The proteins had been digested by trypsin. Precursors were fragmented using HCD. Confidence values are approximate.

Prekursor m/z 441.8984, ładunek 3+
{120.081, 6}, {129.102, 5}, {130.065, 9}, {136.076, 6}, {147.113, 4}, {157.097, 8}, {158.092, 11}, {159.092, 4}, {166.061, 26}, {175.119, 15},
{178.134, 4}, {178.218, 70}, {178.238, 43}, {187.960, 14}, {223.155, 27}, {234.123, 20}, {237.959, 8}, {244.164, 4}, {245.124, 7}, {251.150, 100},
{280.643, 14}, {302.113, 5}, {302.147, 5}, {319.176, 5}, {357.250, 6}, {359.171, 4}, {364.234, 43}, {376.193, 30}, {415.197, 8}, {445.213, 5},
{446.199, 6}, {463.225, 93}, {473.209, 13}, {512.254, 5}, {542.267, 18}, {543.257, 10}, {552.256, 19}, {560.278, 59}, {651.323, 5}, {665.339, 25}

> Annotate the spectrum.
- 175.12: y1+
- 319.18: y3+
- 376.19: y4+
- 463.23: y5+
- 560.28: y6+
- 280.64: y6++
- 251.15: b2+
- 364.23: b3+
- 665.34: b5+
- 158.09: y1-NH3+
- 245.12: y2-NH3+
- 302.15: y3-NH3+
- 359.17: y4-NH3+
- 445.21: y5-H2O+
- 446.20: y5-NH3+
- 542.27: y6-H2O+
- 223.16: a2+
- 302.11: int. WD
- 415.20: int. IWD
- 552.26: int. HIWD
- 159.09: immonium W

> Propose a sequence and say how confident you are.
IHIWDVPSGGSR, probability 99%

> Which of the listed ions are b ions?
b2, b3 and b5.